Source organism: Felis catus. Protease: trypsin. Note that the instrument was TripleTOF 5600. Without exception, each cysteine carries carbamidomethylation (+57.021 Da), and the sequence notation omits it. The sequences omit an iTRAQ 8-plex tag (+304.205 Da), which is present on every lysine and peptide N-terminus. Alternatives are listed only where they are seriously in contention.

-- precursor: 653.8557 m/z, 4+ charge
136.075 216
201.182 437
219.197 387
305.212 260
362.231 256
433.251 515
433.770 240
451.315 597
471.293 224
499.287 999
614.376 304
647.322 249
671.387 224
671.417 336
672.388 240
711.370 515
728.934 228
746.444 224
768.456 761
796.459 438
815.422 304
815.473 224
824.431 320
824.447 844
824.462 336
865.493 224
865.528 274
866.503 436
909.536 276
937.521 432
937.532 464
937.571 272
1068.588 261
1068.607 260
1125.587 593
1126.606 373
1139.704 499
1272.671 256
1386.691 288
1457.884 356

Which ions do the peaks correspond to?
451.315: y1
614.376: y2
671.387: y3
768.456: y4
865.493: y5
433.251: y5^2
362.231: b1
499.287: b2
711.370: b4
824.462: b5
937.532: b6
1068.588: b7
1125.587: b8
1272.671: b9
1386.691: b10
471.293: a2
796.459: a5
909.536: a6
136.075: Y immonium
305.212: cleaved tag

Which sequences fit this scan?
GHPDLIMGFNTFLPPGYK (prob. 0.99)

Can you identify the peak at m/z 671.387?
The peak at m/z 671.387 is the ion y3, which here means the last 3 residues (GYK), charge 1+.

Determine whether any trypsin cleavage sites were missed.
Missed cleavages: none.

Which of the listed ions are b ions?
b1, b2, b4, b5, b6, b7, b8, b9 and b10.